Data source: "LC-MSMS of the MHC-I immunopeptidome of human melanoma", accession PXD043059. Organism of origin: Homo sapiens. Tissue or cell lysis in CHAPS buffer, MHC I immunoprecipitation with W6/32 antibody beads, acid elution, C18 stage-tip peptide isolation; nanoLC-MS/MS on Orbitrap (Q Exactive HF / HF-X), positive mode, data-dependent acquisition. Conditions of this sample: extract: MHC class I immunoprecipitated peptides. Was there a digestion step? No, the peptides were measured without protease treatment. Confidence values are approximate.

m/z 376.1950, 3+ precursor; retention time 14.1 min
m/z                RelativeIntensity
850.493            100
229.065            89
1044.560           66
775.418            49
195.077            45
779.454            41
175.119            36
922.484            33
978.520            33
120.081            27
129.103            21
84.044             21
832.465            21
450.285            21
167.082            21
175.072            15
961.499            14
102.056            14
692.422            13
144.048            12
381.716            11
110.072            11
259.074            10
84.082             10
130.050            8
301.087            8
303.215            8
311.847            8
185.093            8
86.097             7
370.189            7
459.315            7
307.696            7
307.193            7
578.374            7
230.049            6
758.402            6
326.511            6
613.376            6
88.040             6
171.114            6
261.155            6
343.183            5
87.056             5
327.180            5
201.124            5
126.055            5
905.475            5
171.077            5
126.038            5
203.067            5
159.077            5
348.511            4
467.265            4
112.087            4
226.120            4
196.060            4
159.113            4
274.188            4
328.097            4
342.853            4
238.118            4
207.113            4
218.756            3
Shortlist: {"EM[+15.9949]ASNKFKR": 0.99}
Chemical formula: C47H79N15O15S
Monoisotopic mass: 1125.5601 Da
Precursor error: +2.7 ppm
Matched intensity: 35%
Bond coverage: 7 of 8
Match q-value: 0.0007
Measured neutral mass: 1125.563 Da
Stretches of unproven order: E1-M2
Peak annotations: [(84.044, "imm E-H2O"), (84.082, "imm K-NH3"), (87.056, "imm N"), (102.056, "a(1)"), (112.087, "imm R-NH3"), (120.081, "imm F"), (175.119, "y(1)"), (259.074, "b(2)-H2O"), (303.215, "y(2)"), (370.189, "parent-H2O 3+"), (381.716, "y(6)-NH3 2+"), (450.285, "y(3)"), (578.374, "y(4)"), (692.422, "y(5)"), (779.454, "y(6)"), (850.493, "y(7)")]